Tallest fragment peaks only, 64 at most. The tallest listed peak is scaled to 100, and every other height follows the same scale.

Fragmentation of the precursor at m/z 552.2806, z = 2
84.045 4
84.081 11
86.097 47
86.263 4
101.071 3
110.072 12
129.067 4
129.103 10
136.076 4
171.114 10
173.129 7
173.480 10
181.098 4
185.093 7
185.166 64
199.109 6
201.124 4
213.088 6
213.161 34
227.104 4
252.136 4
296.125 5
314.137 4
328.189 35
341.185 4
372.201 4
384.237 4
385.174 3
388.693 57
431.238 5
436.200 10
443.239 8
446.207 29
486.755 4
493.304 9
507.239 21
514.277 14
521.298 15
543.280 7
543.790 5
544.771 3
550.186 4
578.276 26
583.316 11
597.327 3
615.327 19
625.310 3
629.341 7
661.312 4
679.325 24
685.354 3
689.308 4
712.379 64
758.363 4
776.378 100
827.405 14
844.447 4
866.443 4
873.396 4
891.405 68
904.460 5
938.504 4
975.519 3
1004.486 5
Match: VLDPTAANRM(ox) (prob. 99%)
PTMs: oxidation on M10 | Chemical formula: C45H78N14O16S | Bonds covered: 8 of 9 | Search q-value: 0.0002 | From protein: RUS family member 1 (RUSF1, Q96GQ5) | Position in protein: 305-314
Identified fragments:
776.38  y7
891.41  y8
712.38  y7-CH4SO
185.17  a2
388.69  y7^2
86.10  imm L/I
328.19  b3
213.16  b2
446.21  y8^2
578.28  y5
679.33  y6
507.24  y4
615.33  y6-CH4SO
827.41  y8-CH4SO
514.28  y5-CH4SO
436.20  y3
171.11  internal PT-CO
443.24  y4-CH4SO
185.09  internal DP-CO
543.28  parent-H2O^2
213.09  internal DP
199.11  internal PT
296.13  internal DPT-H2O
1004.49  y9
181.10  internal PT-H2O
372.20  y3-CH4SO
758.36  y7-H2O
341.19  internal PTAA
314.14  internal DPT
661.31  y6-H2O
873.40  y8-H2O
938.50  b9
385.17  internal DPTA
597.33  b6

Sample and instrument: Organism: Homo sapiens. Experimental condition: run type: fraction series; strain: SK-N-MC expressing HLA-A*02:01; material: cells; health: Ewing sarcoma; treatment: interferon gamma; dose: 100 IU/mL; time: 24 h; extract: HLA class I peptides (bb7.2 immunoprecipitation); fraction: 3. Protease: none. Instrument: Orbitrap Fusion (fragmentation by HCD).